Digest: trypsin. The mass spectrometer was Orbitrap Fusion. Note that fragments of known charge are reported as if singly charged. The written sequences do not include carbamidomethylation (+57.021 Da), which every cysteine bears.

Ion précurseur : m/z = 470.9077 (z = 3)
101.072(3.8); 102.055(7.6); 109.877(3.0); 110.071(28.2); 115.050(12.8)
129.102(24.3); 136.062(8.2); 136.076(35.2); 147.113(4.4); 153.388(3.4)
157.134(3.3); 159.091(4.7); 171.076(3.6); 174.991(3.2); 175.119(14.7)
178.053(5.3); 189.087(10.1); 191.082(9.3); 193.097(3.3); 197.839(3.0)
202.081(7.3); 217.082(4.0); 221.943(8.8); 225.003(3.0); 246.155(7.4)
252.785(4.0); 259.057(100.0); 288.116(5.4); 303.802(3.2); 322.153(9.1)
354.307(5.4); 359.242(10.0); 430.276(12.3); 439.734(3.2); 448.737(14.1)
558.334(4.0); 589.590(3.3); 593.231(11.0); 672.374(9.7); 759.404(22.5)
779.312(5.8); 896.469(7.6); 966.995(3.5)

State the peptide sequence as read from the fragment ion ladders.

At charge 3+, a precursor m/z of 470.9077 gives a neutral mass of 1409.701 Da.

With water plus a proton (19.018) as the starting point, the y ladder from the C-terminus reads:
y1 175.119: +156.101 = R
y2 246.155: +71.036 = A
y3 359.242: +113.087 = L/I
y4 430.276: +71.034 = A
y5 558.334: +128.058 = Q
y6 672.374: +114.040 = N
y7 759.404: +87.030 = S
y8 896.469: +137.065 = H
Beyond the last y ion, up to the whole peptide (MH+): 514.24 = an unread stretch

b ions in order from the N-terminus, measured from a proton (1.007):
b? 115.050: +114.043 = tentatively N, or G + G
b? 202.081: +87.031 = S

The complement of y 896.469 lies 313.17 from b 202.081: an unread stretch

From these steps alone: [114.043]S[313.17]HSNQALAR. Each L may be isoleucine.

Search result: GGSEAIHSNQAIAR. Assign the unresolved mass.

GG weighs 114.043, for the gap of 114.043.
EAI weighs 313.164, for the gap of 313.17.
Its calculated mass is 1409.701 Da, and the precursor gives 1409.701.

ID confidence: 99%
What each peak is:
101.072: imm(Q)
102.055: imm(E)
110.071: imm(H)
115.050: b2
175.119: y1
202.081: b3
246.155: y2
288.116: SEA internal
359.242: y3
430.276: y4
439.734: y8-18(2+)
448.737: y8(2+)
558.334: y5
672.374: y6
759.404: y7
896.469: y8